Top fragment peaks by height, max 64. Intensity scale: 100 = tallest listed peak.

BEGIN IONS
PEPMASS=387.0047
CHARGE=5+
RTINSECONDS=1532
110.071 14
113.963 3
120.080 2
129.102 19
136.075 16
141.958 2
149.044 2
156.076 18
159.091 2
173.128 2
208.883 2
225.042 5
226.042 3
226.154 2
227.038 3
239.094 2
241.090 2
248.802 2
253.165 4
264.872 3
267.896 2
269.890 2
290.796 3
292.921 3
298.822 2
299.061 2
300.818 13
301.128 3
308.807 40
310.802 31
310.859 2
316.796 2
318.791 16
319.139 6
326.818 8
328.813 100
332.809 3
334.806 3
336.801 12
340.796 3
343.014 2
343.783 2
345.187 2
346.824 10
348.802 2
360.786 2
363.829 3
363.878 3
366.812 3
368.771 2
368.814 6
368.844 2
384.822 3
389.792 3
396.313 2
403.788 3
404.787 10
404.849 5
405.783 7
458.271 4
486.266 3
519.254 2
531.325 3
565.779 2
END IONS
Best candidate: IRSEYKRMYGKSLYH
How sure: 0.90
Chemical formula: C87H135N25O23S; Monoisotopic mass: 1929.9883 Da; Matched intensity: 16%; Bond coverage: 4 of 14; Neutral mass: 1929.987 Da; Residues the ladder does not order: I1-E4, Y5-K11, S12-L13
Ion assignments:
- Imm-H, 110.071
- Imm-Y, 136.075
- y1, 156.076
- b2-NH3, 253.165
- y2-H2O, 301.128
- y2, 319.139
- a4, 458.271
- b4, 486.266
- y4, 519.254

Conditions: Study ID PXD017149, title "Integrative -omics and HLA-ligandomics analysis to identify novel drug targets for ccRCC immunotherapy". Organism: Homo sapiens. Conditions of this sample: material: tumor tissue; clinical group: clear cell renal cell carcinoma; extract: HLA class II peptides (Tü39 and L243 immunoprecipitation). Protease: none. Measured on LTQ Orbitrap (HCD).